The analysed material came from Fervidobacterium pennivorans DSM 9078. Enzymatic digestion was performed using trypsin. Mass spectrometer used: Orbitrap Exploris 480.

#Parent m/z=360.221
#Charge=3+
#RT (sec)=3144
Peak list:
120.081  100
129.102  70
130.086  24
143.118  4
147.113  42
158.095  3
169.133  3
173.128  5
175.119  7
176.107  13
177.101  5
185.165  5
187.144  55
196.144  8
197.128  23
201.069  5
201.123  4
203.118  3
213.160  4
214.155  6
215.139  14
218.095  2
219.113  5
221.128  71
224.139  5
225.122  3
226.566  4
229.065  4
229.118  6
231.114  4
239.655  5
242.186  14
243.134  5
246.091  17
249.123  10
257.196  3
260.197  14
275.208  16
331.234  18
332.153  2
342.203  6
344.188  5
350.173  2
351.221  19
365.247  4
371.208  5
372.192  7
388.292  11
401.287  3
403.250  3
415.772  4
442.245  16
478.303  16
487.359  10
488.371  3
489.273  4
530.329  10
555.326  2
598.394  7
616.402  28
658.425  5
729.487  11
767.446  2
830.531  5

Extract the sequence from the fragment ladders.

Neutral mass 1077.641 Da (precursor m/z 360.221, 3+).

The y ladder begins at 19.018 (water plus a proton) and is read from the C-terminus:
y1 147.113: +128.095 = K
y2 275.208: +128.095 = K
y3 388.292: +113.084 = L/I
y4 487.359: +99.067 = V
y5 616.402: +129.043 = E
y6 729.487: +113.085 = L/I
y7 830.531: +101.044 = T
Remaining mass between the last y ion and MH+: 248.12 = a gap that may be F + T (this step gives no order)

b ladder, starting at 1.007 for a proton, read from the N-terminus:
b2 249.123: +248.116 = a gap that may be F + T (this step gives no order)
b3 350.173: +101.050 = T

Together the steps give <gap 248.116>TLEVLKK, with each open stretch written as its mass. Leu and Ile weigh the same, so both are written L.

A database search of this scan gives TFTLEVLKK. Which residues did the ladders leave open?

248.116 Da is TF, whose residues add up to 248.116.
Total: 1077.643 Da calculated, 1077.641 Da from the precursor.

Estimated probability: 0.99
Fragment annotation: 147.113 (y1), 275.208 (y2), 388.292 (y3), 487.359 (y4), 616.402 (y5), 729.487 (y6), 365.247 (y6++), 830.531 (y7), 415.772 (y7++), 249.123 (b2), 350.173 (b3), 129.102 (y1-H2O), 130.086 (y1-NH3), 257.196 (y2-H2O), 598.394 (y5-H2O), 231.114 (b2-H2O), 221.128 (a2), 185.165 (int. VL-CO), 187.144 (int. TL-CO), 197.128 (int. TL-H2O), 201.123 (int. EV-CO), 213.160 (int. VL), 215.139 (int. TL), 225.122 (int. LE-H2O), 229.118 (int. EV), 242.186 (int. LK), 243.134 (int. LE), 342.203 (int. LEV), 120.081 (imm. F)